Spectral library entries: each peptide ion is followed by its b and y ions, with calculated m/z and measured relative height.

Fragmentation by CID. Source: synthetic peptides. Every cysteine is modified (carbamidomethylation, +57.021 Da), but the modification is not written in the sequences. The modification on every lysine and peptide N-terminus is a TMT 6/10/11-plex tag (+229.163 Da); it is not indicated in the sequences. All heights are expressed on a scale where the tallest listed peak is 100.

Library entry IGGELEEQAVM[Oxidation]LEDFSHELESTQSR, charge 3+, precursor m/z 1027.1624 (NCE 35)
343.254,7% b1;491.257,7% y4;
543.762,11% y9++;578.289,44% y5;
586.340,11% b4;587.278,4% y10++;
660.813,15% y11++;699.424,15% b5;
707.332,11% y6;718.326,11% y12++;
782.847,4% y13++;820.416,100% y7;
828.466,19% b6;839.389,7% y14++;
949.458,15% y8;957.509,15% b7;
962.441,4% y16++;997.960,11% y17++;
1085.568,11% b8;1086.517,22% y9;
1126.510,4% y19++;1130.536,15% b18++;
1156.605,19% b9;1173.549,33% y10;
1187.078,7% b19++;1251.599,22% b20++;
1255.673,19% b10;1320.618,7% y11;
1340.606,4% y23++;1369.116,4% y24++;
1402.708,4% b11;1435.645,11% y12;
1453.184,7% b24++;1564.687,7% y13;
1677.771,4% y14;1759.862,4% b14;
1824.807,7% y15

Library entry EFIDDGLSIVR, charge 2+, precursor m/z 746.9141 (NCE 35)
387.271,1% y3;474.303,3% y4;
567.811,1% y10++;587.388,5% y5;
619.365,6% b3;644.409,100% y6;
734.392,37% b4;759.436,33% y7;
849.419,79% b5;874.463,6% y8;
906.441,9% b6;1019.525,7% b7;
1106.557,6% b8;1219.641,4% b9;
1318.709,10% b10

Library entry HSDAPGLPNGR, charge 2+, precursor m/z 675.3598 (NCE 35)
367.229,9% b1;397.703,1% b6++;
443.236,8% y4;454.261,4% b2;
556.320,1% y5;569.288,99% b3;
613.342,5% y6;640.325,13% b4;
710.394,17% y7;781.432,100% y8;
794.399,3% b6;896.458,5% y9;
907.484,17% b7;983.490,14% y10;
1175.601,2% b10

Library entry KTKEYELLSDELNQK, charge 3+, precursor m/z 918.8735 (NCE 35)
376.276,15% y1;430.756,1% y5++;
504.334,11% y2;523.370,5% b3++;
587.428,8% b1;587.892,33% b4++;
618.377,25% y3;669.423,18% b5++;
688.476,2% b2;731.461,24% y4;
733.945,83% b6++;790.922,87% y11++;
847.029,85% b8++;855.443,5% y12++;
860.504,61% y5;890.545,26% b9++;
948.058,100% b10++;975.531,19% y6;
1012.580,57% b11++;1034.072,2% y13++;
1045.734,7% b3;1062.563,50% y7;
1069.122,19% b12++;1084.596,11% y14++;
1126.143,33% b13++;1174.776,4% b4;
1175.647,25% y8;1190.172,14% b14++;
1288.731,18% y9;1337.840,2% b5;
1417.774,4% y10;1466.882,4% b6;
1579.966,2% b7;1580.837,7% y11;
1693.050,2% b8;1895.109,2% b10

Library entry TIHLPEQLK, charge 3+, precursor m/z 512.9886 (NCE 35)
291.184,11% b3++;309.213,1% y3++;
331.218,1% b1;347.726,8% b4++;
376.276,21% y1;396.252,2% b5++;
422.260,100% y5++;444.302,7% b2;
460.774,6% b6++;478.803,13% y6++;
489.360,16% y2;524.803,8% b7++;
581.361,38% b3;617.418,20% y3;
694.445,58% b4;746.461,5% y4;
843.514,12% y5

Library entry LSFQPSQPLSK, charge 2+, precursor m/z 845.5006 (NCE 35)
343.254,10% b1;376.276,7% y1;
430.286,12% b2;463.308,14% y2;
576.392,3% y3;577.355,19% b3;
673.445,63% y4;674.377,13% y10++;
705.413,82% b4;801.503,4% y5;
802.466,3% b5;888.535,7% y6;
889.498,8% b6;985.588,100% y7;
1017.557,34% b7;1113.646,8% y8;
1114.609,3% b8;1227.693,7% b9;
1260.715,8% y9;1314.725,4% b10;
1347.747,17% y10